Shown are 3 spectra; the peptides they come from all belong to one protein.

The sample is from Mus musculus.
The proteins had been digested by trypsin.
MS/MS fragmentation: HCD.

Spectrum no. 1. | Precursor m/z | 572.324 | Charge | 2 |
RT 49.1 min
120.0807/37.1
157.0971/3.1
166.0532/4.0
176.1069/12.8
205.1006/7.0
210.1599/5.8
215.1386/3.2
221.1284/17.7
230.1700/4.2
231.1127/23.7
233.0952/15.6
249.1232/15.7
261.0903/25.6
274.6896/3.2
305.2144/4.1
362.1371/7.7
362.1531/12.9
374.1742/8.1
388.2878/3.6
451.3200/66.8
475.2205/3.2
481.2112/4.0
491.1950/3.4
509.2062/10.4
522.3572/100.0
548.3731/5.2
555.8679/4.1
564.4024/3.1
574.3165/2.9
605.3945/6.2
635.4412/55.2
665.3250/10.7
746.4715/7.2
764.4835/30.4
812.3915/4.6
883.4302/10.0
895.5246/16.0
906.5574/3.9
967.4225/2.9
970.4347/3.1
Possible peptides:
  FTMELAK(tmtpro): very strong
What each peak is:
522.36 → y2
451.32 → y1
635.44 → y3
120.08 → Imm-F
764.48 → y4
261.09 → int(ME)
231.11 → b2-H2O
221.13 → a2
895.52 → y5
249.12 → b2
233.10 → int(TM)
362.15 → b3-H2O
509.21 → b4
374.17 → int(MEL)
362.14 → int(TME)
746.47 → y4-H2O
205.10 → int(TM-CO)
305.21 → whole tag
481.21 → a4
491.20 → b4-H2O
475.22 → int(TMEL)

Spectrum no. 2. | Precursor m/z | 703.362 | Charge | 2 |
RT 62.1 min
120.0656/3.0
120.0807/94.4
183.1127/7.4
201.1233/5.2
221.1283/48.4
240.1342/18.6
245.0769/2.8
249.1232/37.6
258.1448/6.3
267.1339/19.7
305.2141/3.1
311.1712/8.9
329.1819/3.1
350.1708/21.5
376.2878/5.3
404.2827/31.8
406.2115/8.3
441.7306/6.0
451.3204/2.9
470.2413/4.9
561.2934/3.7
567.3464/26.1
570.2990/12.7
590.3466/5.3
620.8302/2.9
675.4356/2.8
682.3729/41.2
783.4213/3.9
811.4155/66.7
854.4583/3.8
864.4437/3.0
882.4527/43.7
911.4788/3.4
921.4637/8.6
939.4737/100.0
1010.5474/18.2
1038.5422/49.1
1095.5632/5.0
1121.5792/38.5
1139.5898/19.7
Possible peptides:
  (tmtpro)-VYN(deam)EAGVTFT: very strong
What each peak is:
939.47 → b6
120.08 → Imm-F
811.42 → b4
1038.54 → b7
882.45 → b5
682.37 → b3
1121.58 → b8-H2O
249.12 → y2-H2O
404.28 → b1
567.35 → b2
350.17 → y3-H2O
1139.59 → b8
267.13 → y2
240.13 → int(GVT-H2O)
1010.55 → a7
921.46 → b6-H2O
183.11 → int(VT-H2O)
258.14 → int(GVT)
376.29 → a1
201.12 → int(VT)
783.42 → a4
854.46 → a5
911.48 → a6
329.18 → int(AGVT)
305.21 → whole tag
120.07 → y1
864.44 → b5-H2O
245.08 → int(N(deam)E)

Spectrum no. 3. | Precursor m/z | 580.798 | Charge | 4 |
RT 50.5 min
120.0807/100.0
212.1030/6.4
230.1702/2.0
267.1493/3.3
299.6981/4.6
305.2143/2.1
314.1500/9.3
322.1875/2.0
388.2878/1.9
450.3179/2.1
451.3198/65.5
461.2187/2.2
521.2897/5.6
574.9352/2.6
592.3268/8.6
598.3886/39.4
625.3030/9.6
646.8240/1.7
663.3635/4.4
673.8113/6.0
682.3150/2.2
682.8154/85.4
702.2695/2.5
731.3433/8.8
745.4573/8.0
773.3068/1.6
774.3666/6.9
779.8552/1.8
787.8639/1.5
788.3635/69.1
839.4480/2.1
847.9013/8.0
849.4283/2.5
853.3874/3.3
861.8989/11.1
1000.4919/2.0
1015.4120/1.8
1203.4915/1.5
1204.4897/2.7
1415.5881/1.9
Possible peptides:
  (tmtpro)-SEAAADREDDPNFFK(tmtpro): very strong
What each peak is:
120.08 → Imm-F
682.82 → b10++
788.36 → b12++
451.32 → y1
598.39 → y2
861.90 → b13++
625.30 → b9++
731.34 → b11++
592.33 → b3
745.46 → y3
212.10 → int(PN)
673.81 → b10-H2O++
521.29 → b2
299.70 → y2++
663.36 → b4
853.39 → b13-NH3++
849.43 → b6
305.21 → whole tag
779.86 → b12-NH3++

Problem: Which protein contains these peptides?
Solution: Glutamate dehydrogenase 1, mitochondrial (Glud1, P26443).

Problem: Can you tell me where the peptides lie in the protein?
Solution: SEAAADREDDPNFFK (54-68), FTMELAK (205-211), VYNEAGVTFT (549-558).

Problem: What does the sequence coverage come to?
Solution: 32 of 558 residues covered (6%).